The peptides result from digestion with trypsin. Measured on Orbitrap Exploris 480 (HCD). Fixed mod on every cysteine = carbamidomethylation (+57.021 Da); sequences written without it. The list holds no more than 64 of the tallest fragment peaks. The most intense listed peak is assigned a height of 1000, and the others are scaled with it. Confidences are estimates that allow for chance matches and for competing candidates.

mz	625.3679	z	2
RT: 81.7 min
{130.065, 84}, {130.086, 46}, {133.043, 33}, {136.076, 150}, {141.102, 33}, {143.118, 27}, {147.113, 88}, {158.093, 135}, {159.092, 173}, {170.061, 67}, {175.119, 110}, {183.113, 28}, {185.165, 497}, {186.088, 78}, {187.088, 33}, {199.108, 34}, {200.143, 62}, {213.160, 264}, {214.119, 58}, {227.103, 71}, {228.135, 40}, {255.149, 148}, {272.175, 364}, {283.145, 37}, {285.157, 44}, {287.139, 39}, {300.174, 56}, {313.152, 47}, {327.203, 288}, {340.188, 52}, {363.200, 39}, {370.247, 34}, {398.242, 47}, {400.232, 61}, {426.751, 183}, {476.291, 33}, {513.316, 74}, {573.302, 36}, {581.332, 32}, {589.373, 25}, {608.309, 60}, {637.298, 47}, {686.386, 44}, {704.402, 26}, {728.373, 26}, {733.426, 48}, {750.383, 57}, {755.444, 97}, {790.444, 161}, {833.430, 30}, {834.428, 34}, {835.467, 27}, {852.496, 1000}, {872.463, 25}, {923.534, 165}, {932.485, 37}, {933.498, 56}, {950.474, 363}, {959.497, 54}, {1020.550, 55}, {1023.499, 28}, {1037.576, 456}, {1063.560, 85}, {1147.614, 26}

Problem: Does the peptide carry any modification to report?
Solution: Modifications to report: none.

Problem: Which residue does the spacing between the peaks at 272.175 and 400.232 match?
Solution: The two peaks differ by 128.057; this matches glutamine (Q), residue mass 128.059.

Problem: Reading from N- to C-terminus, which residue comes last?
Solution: Arginine (R)

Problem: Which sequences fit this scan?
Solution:
- LVNAPELLQPR [confident]

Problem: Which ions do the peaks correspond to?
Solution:
158.093: y1-NH3
175.119: y1
185.165: a2
186.088: int. NA
199.108: int. PE-CO
213.160: b2
214.119: int. VN
227.103: int. PE
255.149: y2-NH3
272.175: y2
285.157: int. VNA
327.203: b3
340.188: int. PEL
370.247: a4
398.242: b4
400.232: y3
426.751: y7++
513.316: y4
581.332: int. PELLQ
755.444: y6
835.467: y7-NH3
852.496: y7
923.534: y8
1020.550: y9-NH3
1037.576: y9
Further peaks fit a co-eluting peptide: WLCGGSLITSR (2+, m/z 625.32): b2 300.174, y3 363.200, y5 589.373, y7 733.426, y8 790.444, y9 950.474, y10 1063.560